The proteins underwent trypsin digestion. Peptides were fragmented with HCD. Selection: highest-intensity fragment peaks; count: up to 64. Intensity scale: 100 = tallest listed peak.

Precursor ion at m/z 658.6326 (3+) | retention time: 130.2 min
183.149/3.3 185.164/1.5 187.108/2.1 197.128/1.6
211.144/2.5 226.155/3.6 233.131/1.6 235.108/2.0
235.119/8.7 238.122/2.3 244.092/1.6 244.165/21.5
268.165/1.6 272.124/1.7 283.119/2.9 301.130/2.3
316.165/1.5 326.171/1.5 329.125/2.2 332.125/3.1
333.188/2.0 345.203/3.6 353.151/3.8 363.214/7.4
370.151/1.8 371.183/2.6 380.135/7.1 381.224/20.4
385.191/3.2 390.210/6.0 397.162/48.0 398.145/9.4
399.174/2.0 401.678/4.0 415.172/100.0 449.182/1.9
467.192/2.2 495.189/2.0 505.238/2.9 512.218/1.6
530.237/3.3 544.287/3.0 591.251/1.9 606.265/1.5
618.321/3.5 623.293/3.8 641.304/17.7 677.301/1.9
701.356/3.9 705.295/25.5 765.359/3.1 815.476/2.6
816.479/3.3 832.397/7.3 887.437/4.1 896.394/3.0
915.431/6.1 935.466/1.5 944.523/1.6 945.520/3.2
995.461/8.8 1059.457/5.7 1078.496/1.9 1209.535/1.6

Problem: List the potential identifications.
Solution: DRDGFNPLYMM[Oxidation]LDSGAR
Est. probability: 98%

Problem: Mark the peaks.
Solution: y4 at 390.21, y5 at 505.24, y6 at 618.32, y7 at 765.36, y8 at 896.39, y9 at 1059.46, y9(2+) at 530.24, b5 at 591.25, b6 at 705.30, b6(2+) at 353.15, b7(2+) at 401.68, b8 at 915.43, b9 at 1078.50, b10 at 1209.54, y7-64 at 701.36, y8-64 at 832.40, y9-64 at 995.46, a6 at 677.30, a8 at 887.44

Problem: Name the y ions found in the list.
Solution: y4, y5, y6, y7, y8 and y9.